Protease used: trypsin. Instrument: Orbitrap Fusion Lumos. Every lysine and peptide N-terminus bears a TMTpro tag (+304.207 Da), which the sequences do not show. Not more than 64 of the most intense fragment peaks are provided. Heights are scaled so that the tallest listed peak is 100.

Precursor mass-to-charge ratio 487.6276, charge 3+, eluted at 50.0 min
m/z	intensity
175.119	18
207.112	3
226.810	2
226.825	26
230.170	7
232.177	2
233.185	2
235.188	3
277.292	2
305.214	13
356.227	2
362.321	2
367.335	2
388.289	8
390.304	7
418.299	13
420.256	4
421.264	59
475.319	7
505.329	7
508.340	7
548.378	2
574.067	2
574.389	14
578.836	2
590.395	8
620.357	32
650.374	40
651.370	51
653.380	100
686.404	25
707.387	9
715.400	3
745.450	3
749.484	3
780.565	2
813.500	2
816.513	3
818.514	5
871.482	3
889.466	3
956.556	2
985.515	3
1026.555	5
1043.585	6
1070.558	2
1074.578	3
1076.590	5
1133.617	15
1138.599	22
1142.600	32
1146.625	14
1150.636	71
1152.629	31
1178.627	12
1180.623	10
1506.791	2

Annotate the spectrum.
y1+ (175.119), intact tag (305.214), a1+ (390.304), b1+ (418.299), y4++ (421.264), b2+ (505.329), y2-NH3+ (590.395), b3+ (620.357), b4+ (707.387), y5+ (956.556), y6-NH3+ (1026.555), y6+ (1043.585)

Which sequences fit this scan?
ISDSFKR
Est. probability: 95%
Alternatives: none found

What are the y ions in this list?
y1, y4, y5 and y6.

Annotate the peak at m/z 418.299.
m/z 418.299 is assigned as b1+, that is, the first residue (I), charge 1+.

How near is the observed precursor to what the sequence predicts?
Compared with the calculated m/z (487.6287), the error amounts to -2.4 ppm.